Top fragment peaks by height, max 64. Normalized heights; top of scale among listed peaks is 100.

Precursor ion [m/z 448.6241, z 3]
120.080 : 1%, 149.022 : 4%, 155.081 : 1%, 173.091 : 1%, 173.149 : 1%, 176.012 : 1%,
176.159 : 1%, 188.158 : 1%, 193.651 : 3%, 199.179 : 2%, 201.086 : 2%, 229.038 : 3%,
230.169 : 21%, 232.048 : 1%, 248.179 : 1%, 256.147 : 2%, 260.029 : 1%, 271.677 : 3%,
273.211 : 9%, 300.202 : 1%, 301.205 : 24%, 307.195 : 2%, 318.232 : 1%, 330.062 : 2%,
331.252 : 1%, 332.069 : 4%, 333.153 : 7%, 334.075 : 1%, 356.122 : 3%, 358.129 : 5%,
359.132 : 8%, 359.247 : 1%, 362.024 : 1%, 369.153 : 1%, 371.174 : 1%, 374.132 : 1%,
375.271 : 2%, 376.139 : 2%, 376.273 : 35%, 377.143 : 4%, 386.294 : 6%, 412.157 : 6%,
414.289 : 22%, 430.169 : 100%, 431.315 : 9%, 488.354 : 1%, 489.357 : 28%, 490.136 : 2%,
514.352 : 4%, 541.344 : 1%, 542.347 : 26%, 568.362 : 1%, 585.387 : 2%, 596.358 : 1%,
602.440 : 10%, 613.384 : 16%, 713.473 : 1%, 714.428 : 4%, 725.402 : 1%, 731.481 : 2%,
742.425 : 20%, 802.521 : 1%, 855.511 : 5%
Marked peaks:
- y1, 376.273
- y2, 489.357
- b3, 542.347
- b1, 301.205
- b2, 414.289
- tag ion, 230.169
- b5, 742.425
- b4, 613.384
- y3, 602.440
- a1, 273.211
- a2, 386.294
- b6, 855.511
- a3, 514.352
- a5, 714.428
- internal AE, 201.086
- a4, 585.387
- y4, 731.481
- b4-NH3, 596.358
- y1-NH3, 359.247
- y4-H2O, 713.473
- y5, 802.521
- b5-NH3, 725.402
- internal AE-CO, 173.091
Hits:
1. (tmt)-AIQAELLK(tmt)	0.99
Formula: C56[13C]8H112N12[15N]2O16 | Monoisotopic mass: 1342.8590 Da | Mass error: -6.3 ppm | Bonds covered: 7 of 7 | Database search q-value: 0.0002 | Neutral mass: 1342.850 Da | Stretches of unproven order: none

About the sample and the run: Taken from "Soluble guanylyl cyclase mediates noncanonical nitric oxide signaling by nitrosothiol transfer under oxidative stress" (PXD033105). Species in the dataset: Mus musculus and Rattus norvegicus. Peptides were generated by digestion with trypsin. Which instrument? Q Exactive HF.